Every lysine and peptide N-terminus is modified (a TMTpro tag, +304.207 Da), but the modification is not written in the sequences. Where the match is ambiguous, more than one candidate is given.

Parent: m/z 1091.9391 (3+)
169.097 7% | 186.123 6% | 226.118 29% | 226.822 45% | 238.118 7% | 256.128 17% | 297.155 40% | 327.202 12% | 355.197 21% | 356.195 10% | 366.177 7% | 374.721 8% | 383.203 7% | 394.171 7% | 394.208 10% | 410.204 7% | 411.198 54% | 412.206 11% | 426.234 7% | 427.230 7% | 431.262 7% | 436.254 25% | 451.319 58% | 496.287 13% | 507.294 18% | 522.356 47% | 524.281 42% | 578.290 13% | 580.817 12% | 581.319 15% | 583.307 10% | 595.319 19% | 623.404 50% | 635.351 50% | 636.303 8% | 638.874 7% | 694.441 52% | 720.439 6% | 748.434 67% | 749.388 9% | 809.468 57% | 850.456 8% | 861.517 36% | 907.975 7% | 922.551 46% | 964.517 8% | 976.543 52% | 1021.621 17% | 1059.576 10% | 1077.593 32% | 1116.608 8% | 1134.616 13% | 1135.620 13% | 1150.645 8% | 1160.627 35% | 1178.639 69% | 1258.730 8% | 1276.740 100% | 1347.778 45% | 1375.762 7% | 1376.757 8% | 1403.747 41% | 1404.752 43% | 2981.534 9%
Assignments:
ion	m/z
y1 +K	451.32
y2 +A	522.36
y3 +T	623.40
y4 +A	694.44
y5 +D	809.47
y6 +I	922.55
y7 +V	1021.62
y10 +PSA	1276.74
y10 2+	638.87
y11 +A	1347.78
b1 +M	436.25
b2 +A	507.29
b3 +Q	635.35
b4 +I	748.43
b5 +L	861.52
b6 +D	976.54
b7 +T	1077.59
b8 +T	1178.64
b10 +PQ	1403.75
y10-H2O	1258.73
b7-H2O	1059.58
b8-H2O	1160.63
a4	720.44
a8	1150.65
a10	1375.76
int. PA	169.10
int. PQ	226.12
int. APS-H2O	238.12
int. APS	256.13
int. QPA	297.16
int. PSAV	355.20
int. QNI	356.20
int. PQPA	394.21
int. PAQN	411.20
int. AQNI	427.23
int. PAQNI	524.28
int. PSAVID	583.31
int. PAQNIA	595.32
a10 isotope	1376.76
b10 isotope	1404.75
Rank 1: MAQILDTTPQPAQNIAPSAVIDATAK
Estimated confidence: 99%
Alternative assignments: none close
Error: +0.6 ppm; Share of listed intensity explained: 83%; Measured neutral mass: 3272.795 Da; Residues whose order the peaks leave open: P9-Q10, P11-I15, P17-A19

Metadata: For digestion, trypsin was used. Source instrument: Orbitrap Fusion Lumos.